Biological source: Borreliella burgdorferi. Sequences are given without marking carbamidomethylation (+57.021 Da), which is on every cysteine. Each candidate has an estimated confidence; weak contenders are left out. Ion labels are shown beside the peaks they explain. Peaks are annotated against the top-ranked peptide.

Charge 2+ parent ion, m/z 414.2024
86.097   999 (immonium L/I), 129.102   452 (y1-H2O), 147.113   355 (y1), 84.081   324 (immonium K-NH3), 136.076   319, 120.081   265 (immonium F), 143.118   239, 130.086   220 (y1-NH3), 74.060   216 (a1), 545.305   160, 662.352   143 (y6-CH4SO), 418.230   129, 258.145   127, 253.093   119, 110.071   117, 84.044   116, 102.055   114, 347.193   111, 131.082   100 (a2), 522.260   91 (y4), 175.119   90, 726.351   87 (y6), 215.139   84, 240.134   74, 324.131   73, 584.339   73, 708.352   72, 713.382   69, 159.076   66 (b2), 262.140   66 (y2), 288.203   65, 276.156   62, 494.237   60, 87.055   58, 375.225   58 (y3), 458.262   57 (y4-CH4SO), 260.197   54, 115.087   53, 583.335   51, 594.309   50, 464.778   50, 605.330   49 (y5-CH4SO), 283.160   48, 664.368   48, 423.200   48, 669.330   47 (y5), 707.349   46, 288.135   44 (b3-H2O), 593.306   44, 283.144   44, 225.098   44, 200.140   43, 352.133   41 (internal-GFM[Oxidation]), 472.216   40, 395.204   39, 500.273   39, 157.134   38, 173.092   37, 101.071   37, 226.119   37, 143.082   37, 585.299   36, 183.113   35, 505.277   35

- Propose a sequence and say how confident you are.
  TGFM[Oxidation]LDK
Posterior probability: 99%
Alternatives: none in contention